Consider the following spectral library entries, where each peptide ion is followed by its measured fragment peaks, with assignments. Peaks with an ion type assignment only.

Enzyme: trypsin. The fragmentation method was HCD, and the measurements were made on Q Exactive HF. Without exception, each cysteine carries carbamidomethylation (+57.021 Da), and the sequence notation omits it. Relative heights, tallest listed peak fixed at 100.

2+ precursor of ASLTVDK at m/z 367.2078
(101.108 | 2) [imm K]
(129.102 | 28) [y1-18]
(130.086 | 21) [y1-17]
(131.082 | 65) [a2]
(141.066 | 4) [b2-18]
(147.113 | 41) [y1]
(159.076 | 41) [b2]
(173.128 | 59) [int. SL-28]
(183.113 | 7) [int. SL-18]
(187.144 | 11) [int. LT-28]
(197.129 | 9) [int. LT-18]
(201.123 | 30) [int. SL]
(215.102 | 4) [int. VD]
(215.139 | 16) [int. LT]
(244.129 | 14) [y2-18]
(245.112 | 6) [y2-17]
(254.149 | 9) [b3-18]
(262.140 | 100) [y2]
(279.167 | 2) [y5-18^2+]
(284.160 | 14) [int. SLT-18]
(288.174 | 2) [y5^2+]
(298.139 | 1) [int. TVD-18]
(302.171 | 12) [int. SLT]
(316.150 | 13) [int. TVD]
(322.683 | 7) [y6-18^2+]
(343.198 | 2) [y3-18]
(355.199 | 2) [b4-18]
(361.208 | 39) [y3]
(429.234 | 5) [int. LTVD]
(444.243 | 4) [y4-18]
(462.256 | 73) [y4]
(557.327 | 7) [y5-18]
(575.341 | 32) [y5]
(644.362 | 8) [y6-18]
(662.371 | 28) [y6]
Confidence: confident

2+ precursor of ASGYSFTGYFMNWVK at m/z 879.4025
(120.081 | 30) [imm F]
(129.102 | 9) [y1-18]
(130.086 | 10) [y1-17]
(131.082 | 7) [a2]
(136.076 | 100) [imm Y]
(141.066 | 12) [b2-18]
(145.061 | 4) [int. SG]
(147.112 | 15) [y1]
(159.076 | 11) [b2]
(159.091 | 15) [imm W]
(193.097 | 34) [int. GY-28]
(198.087 | 37) [b3-18]
(207.112 | 11) [int. SF-28]
(216.097 | 11) [b3]
(221.092 | 7) [int. GY]
(233.091 | 4) [int. YS-18]
(235.107 | 6) [int. SF]
(246.089 | 4) [int. MN]
(246.181 | 12) [y2]
(249.123 | 6) [int. FT]
(251.102 | 7) [int. YS]
(290.113 | 10) [int. SGY-18]
(301.129 | 4) [int. NW]
(308.123 | 14) [int. SGY]
(322.139 | 5) [int. TGY]
(368.159 | 5) [int. GYF]
(432.172 | 5) [int. MNW]
(432.260 | 11) [y3]
(469.206 | 4) [int. FTGY]
(529.272 | 5) [y4-17]
(546.301 | 15) [y4]
(677.344 | 11) [y5]
(824.412 | 17) [y6]
(987.464 | 9) [y7]
(1044.495 | 18) [y8]
(1145.548 | 24) [y9]
(1292.611 | 13) [y10]
(1379.642 | 16) [y11]
Confidence: confident